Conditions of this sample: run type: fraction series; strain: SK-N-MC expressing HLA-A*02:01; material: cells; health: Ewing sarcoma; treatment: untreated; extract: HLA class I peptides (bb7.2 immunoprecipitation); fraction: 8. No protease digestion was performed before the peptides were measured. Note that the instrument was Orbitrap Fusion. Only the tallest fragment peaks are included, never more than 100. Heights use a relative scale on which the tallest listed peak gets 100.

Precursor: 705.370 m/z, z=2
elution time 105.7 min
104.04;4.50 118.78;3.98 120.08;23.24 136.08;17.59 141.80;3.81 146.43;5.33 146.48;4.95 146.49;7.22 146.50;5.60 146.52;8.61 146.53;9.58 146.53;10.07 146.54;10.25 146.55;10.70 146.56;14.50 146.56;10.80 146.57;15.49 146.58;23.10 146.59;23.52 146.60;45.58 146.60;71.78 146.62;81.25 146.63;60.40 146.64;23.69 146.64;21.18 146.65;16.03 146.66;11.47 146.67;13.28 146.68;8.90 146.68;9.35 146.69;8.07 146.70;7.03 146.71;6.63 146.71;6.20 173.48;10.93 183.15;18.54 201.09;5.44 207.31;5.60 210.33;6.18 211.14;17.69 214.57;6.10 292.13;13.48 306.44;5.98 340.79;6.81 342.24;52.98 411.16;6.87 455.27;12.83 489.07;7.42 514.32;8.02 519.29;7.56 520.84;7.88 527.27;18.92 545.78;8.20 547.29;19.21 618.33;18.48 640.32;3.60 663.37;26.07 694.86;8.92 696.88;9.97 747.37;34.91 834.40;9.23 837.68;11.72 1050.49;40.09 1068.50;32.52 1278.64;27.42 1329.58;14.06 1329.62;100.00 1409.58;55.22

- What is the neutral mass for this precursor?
  A neutral mass of 1408.725 Da follows from (m/z − 1.00728) × 2.

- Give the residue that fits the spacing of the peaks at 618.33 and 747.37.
  The peaks are 129.04 apart, matching glutamate (E) with residue mass 129.04.

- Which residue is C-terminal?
  That is leucine or isoleucine (L/I).

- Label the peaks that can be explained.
  342.24 = y3 +PLL; 663.37 = y6 +SSF; 292.13 = b2 +YQ; 547.29 = b5 +AAL; 618.33 = b6 +A; 747.37 = b7 +E; 834.40 = b8 +S; 1068.50 = b10 +SF; 1278.64 = b12 +PL; 1050.49 = b10-H2O; 519.29 = a5; 120.08 = imm. F; 136.08 = imm. Y

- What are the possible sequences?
  YQAALAESSFPLL
Confidence: 0.99
Next best: none in contention

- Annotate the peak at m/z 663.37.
  The ion at m/z 663.37 is y6, corresponding to the last 6 residues (SSFPLL), charge 1+.

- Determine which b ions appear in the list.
  b2, b5, b6, b7, b8, b10 and b12.

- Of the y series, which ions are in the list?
  y3 and y6.